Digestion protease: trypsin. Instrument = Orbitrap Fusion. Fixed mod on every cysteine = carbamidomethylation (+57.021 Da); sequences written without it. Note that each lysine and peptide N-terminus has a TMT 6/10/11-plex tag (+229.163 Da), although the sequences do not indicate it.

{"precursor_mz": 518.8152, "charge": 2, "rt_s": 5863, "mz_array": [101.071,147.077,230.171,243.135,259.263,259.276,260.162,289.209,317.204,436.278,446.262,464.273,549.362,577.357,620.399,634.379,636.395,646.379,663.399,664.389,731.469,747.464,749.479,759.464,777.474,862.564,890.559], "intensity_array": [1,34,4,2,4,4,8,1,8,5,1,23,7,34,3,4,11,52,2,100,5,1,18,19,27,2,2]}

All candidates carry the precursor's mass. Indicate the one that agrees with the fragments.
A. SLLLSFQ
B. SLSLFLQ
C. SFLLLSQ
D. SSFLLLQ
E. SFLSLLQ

It is E, SFLSLLQ.

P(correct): 0.99
Marked peaks: {"101.071": "imm Q", "147.077": "y(1)", "230.171": "whole tag", "243.135": "y(2)-NH3", "260.162": "y(2)", "289.209": "a(1)", "317.204": "b(1)", "436.278": "a(2)", "446.262": "b(2)-H2O", "464.273": "b(2)", "549.362": "a(3)", "577.357": "b(3)", "636.395": "a(4)", "646.379": "b(4)-H2O", "664.389": "b(4)", "749.479": "a(5)", "759.464": "b(5)-H2O", "777.474": "b(5)", "862.564": "a(6)", "890.559": "b(6)"}